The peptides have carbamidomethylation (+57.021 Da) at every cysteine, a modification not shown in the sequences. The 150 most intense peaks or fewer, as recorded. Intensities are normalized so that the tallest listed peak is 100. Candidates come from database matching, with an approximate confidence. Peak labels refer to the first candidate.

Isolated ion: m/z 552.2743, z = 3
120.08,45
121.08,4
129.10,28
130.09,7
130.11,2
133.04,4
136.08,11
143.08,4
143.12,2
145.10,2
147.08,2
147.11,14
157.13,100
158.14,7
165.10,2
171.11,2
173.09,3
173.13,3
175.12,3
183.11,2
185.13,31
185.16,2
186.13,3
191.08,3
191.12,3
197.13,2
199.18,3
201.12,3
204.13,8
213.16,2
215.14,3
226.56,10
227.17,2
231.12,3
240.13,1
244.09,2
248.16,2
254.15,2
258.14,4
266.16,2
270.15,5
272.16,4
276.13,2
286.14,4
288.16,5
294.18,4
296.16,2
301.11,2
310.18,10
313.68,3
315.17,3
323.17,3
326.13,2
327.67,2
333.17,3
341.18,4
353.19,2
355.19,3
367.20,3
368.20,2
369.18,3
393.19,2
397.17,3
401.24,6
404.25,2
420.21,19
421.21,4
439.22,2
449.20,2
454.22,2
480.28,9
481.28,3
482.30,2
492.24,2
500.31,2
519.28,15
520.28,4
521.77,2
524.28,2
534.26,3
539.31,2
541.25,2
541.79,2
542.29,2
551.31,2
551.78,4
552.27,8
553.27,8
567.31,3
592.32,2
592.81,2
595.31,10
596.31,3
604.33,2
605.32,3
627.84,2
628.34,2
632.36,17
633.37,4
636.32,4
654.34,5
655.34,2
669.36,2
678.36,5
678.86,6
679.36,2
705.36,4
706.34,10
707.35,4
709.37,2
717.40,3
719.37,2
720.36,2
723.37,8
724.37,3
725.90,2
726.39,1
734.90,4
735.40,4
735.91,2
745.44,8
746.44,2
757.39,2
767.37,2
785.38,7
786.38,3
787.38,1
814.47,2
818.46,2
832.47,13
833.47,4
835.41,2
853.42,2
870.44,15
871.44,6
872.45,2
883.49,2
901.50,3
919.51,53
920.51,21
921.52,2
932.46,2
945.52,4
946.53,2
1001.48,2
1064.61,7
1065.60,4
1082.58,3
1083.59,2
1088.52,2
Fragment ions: 147.11 y1+, 310.18 y2+, 480.28 y4+, 595.31 y5+, 723.37 y6+, 870.44 y7+, 1001.48 y8+, 1088.52 y9+, 266.16 b2+, 454.22 b4+, 567.31 b5+, 654.34 b6+, 327.67 b6++, 785.38 b7+, 393.19 b7++, 932.46 b8+, 129.10 y1-H2O+, 130.09 y1-NH3+, 147.08 y2-NH3++, 705.36 y6-H2O+, 706.34 y6-NH3+, 353.19 y6-H2O++, 853.42 y7-NH3+, 492.24 y8-H2O++, 636.32 b6-H2O+, 767.37 b7-H2O+, 539.31 a5+, 552.27 precursor+++, 286.14 DGL internal, 301.11 QDG internal, 326.13 HGM internal, 120.08 F immonium, 136.08 Y immonium, 121.08 F immonium iso1, 130.11 y1-H2O+ iso1, 481.28 y4+ iso1, 596.31 y5+ iso1, 707.35 y6-NH3+ iso1, 724.37 y6+ iso1, 786.38 b7+ iso1, 787.38 b7+ iso2, 871.44 y7+ iso1
Call: KHGMISMFQDGLYK (near certain, 99%)
Molecular formula: C74H115N19O20S2 | From protein: Type II secretory pathway, ATPase PulE/Tfp pilus assembly pathway, ATPase PilB (Ferpe_0377, H9UAH4) | Location: 526-539 | Species: Fervidobacterium pennivorans | Order not fixed by the main ion series: K1-H2, G3-M4, G11-L12

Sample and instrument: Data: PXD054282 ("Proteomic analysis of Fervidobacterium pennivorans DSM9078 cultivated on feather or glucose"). organism=Fervidobacterium pennivorans DSM 9078. Recorded for this sample: strain: DSM 9078; genome: CP003260. enzyme=trypsin. Measurements were performed with Orbitrap Exploris 480 as the instrument.